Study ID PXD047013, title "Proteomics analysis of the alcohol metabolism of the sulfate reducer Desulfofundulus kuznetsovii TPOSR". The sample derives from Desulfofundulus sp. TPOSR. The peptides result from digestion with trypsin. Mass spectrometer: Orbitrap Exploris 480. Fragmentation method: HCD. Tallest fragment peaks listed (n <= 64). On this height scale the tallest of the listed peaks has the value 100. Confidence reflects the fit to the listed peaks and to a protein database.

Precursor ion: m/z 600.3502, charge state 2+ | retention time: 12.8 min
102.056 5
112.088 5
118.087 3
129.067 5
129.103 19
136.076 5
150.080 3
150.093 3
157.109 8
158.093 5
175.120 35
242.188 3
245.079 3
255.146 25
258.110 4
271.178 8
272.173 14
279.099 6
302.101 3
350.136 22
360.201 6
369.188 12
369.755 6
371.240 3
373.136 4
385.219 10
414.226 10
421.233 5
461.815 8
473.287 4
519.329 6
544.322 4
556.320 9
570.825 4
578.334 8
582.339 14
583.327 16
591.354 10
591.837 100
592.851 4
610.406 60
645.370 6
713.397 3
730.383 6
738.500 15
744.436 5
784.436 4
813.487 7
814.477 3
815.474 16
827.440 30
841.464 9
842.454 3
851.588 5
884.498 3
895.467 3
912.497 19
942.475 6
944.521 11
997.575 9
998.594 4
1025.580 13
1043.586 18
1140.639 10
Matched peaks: 175.120 y1, 544.322 y6, 645.370 y7, 744.436 y8, 815.474 y9, 944.521 y10, 1043.586 y11, 385.219 b3, 713.397 b7, 784.436 b8, 841.464 b9, 421.233 b9++, 912.497 b10, 1025.580 b11, 157.109 y1-H2O, 158.093 y1-NH3, 271.178 y2-NH3, 895.467 b10-NH3, 884.498 a10, 591.837 prec-NH3++, 102.056 imm(E), 112.088 imm(R-NH3)
Proposed peptide: RVEAVTGAGALR (0.99)
Modifications: none; Elemental formula: C50H90N18O16; Calculated monoisotopic mass: 1198.6782 Da; Bonds covered: 11 of 11; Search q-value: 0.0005; Source protein: Alanine--tRNA ligase (alaS, A0A1M6ID53)